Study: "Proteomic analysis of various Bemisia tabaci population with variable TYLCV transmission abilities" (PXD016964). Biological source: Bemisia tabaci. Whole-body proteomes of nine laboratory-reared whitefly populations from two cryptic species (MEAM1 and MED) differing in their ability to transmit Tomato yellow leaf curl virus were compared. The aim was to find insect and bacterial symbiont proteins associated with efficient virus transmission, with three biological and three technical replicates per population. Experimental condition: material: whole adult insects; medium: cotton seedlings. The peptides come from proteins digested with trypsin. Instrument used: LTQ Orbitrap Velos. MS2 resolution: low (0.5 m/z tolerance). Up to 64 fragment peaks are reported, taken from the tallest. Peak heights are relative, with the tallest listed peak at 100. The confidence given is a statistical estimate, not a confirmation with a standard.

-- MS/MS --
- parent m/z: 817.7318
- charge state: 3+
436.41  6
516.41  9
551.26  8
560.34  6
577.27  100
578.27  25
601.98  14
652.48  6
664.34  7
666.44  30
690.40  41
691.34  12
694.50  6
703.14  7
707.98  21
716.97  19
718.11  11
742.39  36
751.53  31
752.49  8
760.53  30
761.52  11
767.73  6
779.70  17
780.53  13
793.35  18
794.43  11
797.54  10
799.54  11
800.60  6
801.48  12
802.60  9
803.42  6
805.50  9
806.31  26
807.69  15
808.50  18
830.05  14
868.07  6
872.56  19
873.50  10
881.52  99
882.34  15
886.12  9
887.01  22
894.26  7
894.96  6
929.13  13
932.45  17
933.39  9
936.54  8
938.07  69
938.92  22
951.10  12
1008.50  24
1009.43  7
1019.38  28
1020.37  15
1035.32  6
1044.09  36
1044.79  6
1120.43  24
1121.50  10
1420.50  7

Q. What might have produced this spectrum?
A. IGGHADIETHGNETSLEIPFSAR
Certainty: confident
Other candidates: none

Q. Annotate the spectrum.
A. 577.27 -> y5; 690.40 -> y6; 932.45 -> y8; 1019.38 -> y9; 1120.43 -> y10; 830.05 -> y15^2; 951.10 -> y17^2; 1008.50 -> y18^2; 1044.09 -> y19^2; 742.39 -> y20^3; 551.26 -> b6; 664.34 -> b7; 793.35 -> b8; 516.41 -> b10^2; 601.98 -> b12^2; 666.44 -> b13^2; 716.97 -> b14^2; 760.53 -> b15^2; 881.52 -> b17^2; 938.07 -> b18^2; 707.98 -> b14-H2O^2; 751.53 -> b15-H2O^2; 872.56 -> b17-H2O^2; 929.13 -> b18-H2O^2; 578.27 -> y5 M+1; 691.34 -> y6 M+1; 794.43 -> b8 M+1; 933.39 -> y8 M+1; 1020.37 -> y9 M+1; 1121.50 -> y10 M+1

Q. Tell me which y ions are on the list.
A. y5, y6, y8, y9, y10, y15, y17, y18, y19 and y20.